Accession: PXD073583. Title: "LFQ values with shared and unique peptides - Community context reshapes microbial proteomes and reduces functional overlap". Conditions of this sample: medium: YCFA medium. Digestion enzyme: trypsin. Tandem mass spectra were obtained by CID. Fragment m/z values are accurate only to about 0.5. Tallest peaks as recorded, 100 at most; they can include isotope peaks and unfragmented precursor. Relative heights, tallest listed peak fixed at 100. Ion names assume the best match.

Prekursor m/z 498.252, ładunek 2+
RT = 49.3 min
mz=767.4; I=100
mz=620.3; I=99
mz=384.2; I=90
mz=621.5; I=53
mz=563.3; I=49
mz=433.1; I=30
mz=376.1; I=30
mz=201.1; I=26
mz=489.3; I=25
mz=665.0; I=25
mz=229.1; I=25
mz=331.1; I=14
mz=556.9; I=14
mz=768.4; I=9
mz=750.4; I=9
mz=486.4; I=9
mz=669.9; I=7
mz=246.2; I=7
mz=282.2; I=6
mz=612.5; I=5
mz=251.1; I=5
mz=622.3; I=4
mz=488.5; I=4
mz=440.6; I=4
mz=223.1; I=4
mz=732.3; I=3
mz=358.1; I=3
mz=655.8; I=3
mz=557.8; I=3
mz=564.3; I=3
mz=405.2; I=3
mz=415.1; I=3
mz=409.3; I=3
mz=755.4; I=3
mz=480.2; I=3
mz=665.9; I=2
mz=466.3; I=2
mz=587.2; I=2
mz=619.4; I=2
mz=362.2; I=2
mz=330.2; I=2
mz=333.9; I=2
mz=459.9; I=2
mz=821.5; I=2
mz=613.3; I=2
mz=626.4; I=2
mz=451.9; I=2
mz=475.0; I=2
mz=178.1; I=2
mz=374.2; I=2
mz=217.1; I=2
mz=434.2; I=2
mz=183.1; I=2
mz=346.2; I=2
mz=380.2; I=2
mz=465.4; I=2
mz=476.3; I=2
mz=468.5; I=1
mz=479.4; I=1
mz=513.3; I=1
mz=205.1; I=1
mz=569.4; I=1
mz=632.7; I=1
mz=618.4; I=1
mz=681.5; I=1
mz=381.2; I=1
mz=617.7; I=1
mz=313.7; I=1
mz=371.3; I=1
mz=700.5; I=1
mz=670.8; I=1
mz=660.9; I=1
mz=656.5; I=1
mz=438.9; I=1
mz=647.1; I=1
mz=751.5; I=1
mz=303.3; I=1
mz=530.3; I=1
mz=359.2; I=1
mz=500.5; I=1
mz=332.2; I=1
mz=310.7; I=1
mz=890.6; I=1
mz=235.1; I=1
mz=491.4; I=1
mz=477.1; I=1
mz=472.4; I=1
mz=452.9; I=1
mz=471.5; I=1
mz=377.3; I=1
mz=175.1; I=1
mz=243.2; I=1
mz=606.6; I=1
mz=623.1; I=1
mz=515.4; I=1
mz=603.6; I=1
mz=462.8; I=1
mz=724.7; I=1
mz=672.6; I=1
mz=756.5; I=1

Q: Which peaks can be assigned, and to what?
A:
| m/z | ion |
|---|---|
| 246.2 | y(2) |
| 409.3 | y(3) |
| 466.3 | y(4) |
| 563.3 | y(5) |
| 282.2 | y(5)++ |
| 620.3 | y(6) |
| 767.4 | y(7) |
| 384.2 | y(7)++ |
| 229.1 | b(2) |
| 376.1 | b(3) |
| 433.1 | b(4) |
| 587.2 | b(6) |
| 750.4 | b(7) |
| 358.1 | b(3)-H2O |
| 415.1 | b(4)-H2O |
| 732.3 | b(7)-H2O |
| 201.1 | a(2) |
| 405.2 | a(4) |
| 489.3 | prec-H2O++ |
| 359.2 | b(3)-H2O isotope |
| 377.3 | b(3) isotope |
| 434.2 | b(4) isotope |
| 564.3 | y(5) isotope |
| 621.5 | y(6) isotope |
| 751.5 | b(7) isotope |
| 768.4 | y(7) isotope |

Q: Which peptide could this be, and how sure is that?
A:
1. DLFGPGYAR	high

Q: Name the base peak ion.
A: The peak at m/z 767.4 comes from y(7), that is, the last 7 residues (FGPGYAR), charge 1+.

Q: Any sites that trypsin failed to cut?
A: Zero.